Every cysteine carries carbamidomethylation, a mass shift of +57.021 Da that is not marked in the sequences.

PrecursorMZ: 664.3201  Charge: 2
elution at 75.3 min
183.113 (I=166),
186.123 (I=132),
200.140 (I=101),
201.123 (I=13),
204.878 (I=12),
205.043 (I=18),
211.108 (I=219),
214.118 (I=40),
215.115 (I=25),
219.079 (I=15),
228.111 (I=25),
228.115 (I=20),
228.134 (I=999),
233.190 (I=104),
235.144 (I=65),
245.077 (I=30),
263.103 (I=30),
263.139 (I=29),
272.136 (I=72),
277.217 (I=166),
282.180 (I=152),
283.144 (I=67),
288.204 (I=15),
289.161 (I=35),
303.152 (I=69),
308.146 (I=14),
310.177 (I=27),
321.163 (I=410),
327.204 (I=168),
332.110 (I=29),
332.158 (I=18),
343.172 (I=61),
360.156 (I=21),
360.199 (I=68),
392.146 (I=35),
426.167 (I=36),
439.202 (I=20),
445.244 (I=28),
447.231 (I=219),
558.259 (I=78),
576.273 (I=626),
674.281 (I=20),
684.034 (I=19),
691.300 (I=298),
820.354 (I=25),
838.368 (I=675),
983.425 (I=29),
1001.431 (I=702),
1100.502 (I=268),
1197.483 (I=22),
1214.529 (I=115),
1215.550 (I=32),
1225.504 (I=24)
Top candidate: INVYFDESAGGR
How sure: 0.99
Modifications: none; Formula: C58H86N16O20; Calculated monoisotopic mass: 1326.6204 Da; Share of listed intensity explained: 76%; Cleavages seen: 8 of 11; Precursor neutral mass: 1326.626 Da
Peaks accounted for: y3 +GGR 289.16, y4 +A 360.20, y5 +S 447.23, y6 +E 576.27, y7 +D 691.30, y8 +F 838.37, y9 +Y 1001.43, y10 +V 1100.50, b2 +IN 228.13, b3 +V 327.20, y2-NH3 215.12, y3-NH3 272.14, y4-NH3 343.17, y6-H2O 558.26, y8-H2O 820.35, y9-H2O 983.43, b2-NH3 211.11, b3-NH3 310.18, a2 200.14, internal NV-CO 186.12, internal NV 214.12, internal VY-CO 235.14, internal DE 245.08, internal FD 263.10, internal VY 263.14, internal DES 332.11, internal FDE 392.15, internal YFD 426.17

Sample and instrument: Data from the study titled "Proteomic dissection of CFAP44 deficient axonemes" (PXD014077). The sample analysed here came from Leishmania mexicana MHOM/GT/2001/U1103. Sample conditions: strain: MHOM/GT/2001/U1103 Cas9 T7; material: flagellar skeletons (axonemes) of promastigotes; genotype: parental (Cas9 T7); extract: detergent- and salt-insoluble flagellar skeleton fraction. Protease for the digest: trypsin. Mass spectrometer: Q Exactive. Fragmentation method: HCD.